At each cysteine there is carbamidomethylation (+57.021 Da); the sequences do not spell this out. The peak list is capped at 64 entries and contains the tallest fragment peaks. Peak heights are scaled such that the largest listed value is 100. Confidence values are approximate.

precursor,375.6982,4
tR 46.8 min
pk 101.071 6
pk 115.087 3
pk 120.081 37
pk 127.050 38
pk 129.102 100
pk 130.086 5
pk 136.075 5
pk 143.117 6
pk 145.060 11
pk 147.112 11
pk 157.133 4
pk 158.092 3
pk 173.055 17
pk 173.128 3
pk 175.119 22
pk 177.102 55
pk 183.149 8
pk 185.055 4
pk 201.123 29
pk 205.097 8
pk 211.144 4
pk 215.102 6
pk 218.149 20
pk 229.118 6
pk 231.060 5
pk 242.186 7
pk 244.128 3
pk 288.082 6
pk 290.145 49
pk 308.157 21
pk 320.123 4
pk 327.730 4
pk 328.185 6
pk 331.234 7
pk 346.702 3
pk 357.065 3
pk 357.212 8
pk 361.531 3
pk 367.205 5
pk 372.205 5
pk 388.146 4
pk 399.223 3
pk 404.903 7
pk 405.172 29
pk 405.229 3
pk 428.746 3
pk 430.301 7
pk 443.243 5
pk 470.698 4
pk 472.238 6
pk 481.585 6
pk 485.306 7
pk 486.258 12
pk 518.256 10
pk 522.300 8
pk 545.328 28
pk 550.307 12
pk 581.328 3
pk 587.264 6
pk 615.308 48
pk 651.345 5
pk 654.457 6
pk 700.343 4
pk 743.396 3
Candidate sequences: {"GDDIKDLKPLN(deam)DR": "secure, 99%"}
Mods: deamidation on N11 | Calculated mass: 1498.7627 Da | Error: +0.6 ppm | Share of listed intensity explained: 38% | Backbone bonds with an ion: 12 of 12 | Protein match: 20 kDa chaperonin, chloroplastic (AXG93_1040s1240, A0A176VF36) | Residues: 154-166 | Organism: Marchantia polymorpha | Neutral mass: 1498.764 Da
Assigned peaks: 145.060 = a2; 158.092 = y1-17; 173.055 = b2; 175.119 = y1; 288.082 = b3; 290.145 = y2; 308.157 = y5^2+; 357.212 = int DIK; 367.205 = y9^3+; 372.205 = y6^2+; 388.146 = y3-17; 404.903 = y10^3+; 405.172 = y3; 428.746 = y7^2+; 472.238 = int DDIK; 481.585 = y12^3+; 485.306 = int KDLK; 486.258 = y8^2+; 518.256 = y4; 550.307 = y9^2+; 615.308 = y5; 743.396 = y6

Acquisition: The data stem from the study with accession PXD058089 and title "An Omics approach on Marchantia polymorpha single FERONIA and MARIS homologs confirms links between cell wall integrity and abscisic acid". The sample comes from Marchantia polymorpha. The sample: run type: fraction series; material: thallus with rhizoids; pooled conditions: Tak-1, Tak-2, Mpfer-1, Mpmri-1; extract: strong cation exchange fractionation; fraction: SCX fraction 6. Proteolysis was carried out with trypsin. Spectra were recorded on Q Exactive Plus using HCD fragmentation.